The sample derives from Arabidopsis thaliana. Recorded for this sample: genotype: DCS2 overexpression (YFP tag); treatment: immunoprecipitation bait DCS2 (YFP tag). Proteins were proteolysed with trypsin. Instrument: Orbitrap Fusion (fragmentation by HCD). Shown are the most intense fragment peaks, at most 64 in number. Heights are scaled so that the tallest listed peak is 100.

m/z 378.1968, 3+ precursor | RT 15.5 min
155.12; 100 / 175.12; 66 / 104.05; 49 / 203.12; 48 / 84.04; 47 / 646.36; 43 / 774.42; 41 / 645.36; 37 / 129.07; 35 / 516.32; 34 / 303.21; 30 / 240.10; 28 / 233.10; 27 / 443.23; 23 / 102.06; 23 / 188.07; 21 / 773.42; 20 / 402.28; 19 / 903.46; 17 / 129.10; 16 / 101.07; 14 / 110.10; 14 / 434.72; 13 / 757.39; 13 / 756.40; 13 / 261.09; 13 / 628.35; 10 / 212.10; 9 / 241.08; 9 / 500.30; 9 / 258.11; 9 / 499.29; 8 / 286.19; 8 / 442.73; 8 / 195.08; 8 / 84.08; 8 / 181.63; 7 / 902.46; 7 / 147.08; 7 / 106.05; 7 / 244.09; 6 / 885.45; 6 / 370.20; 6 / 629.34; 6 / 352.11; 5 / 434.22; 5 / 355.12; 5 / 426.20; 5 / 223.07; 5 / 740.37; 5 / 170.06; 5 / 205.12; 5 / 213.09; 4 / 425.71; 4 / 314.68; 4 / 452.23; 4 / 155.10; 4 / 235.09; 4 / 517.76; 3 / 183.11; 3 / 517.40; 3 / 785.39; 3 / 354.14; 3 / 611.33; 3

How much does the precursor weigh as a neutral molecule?
The m/z less the proton mass (1.00728), all multiplied by 3, is 1131.569 Da.

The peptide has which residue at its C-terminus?
R = arginine.

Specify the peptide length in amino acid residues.
It contains 9 residues.

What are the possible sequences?
- VMEQENVKR: 99%

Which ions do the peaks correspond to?
84.04 [E-H2O immonium]; 84.08 [K-NH3 immonium]; 101.07 [Q immonium]; 102.06 [E immonium]; 104.05 [M immonium]; 175.12 [y1+]; 203.12 [a2+]; 286.19 [y2-NH3+]; 303.21 [y2+]; 402.28 [y3+]; 442.73 [y7-H2O++]; 443.23 [y7-NH3++]; 499.29 [y4-NH3+]; 516.32 [y4+]; 628.35 [y5-NH3+]; 645.36 [y5+]; 756.40 [y6-NH3+]; 773.42 [y6+]; 885.45 [y7-NH3+]; 902.46 [y7+]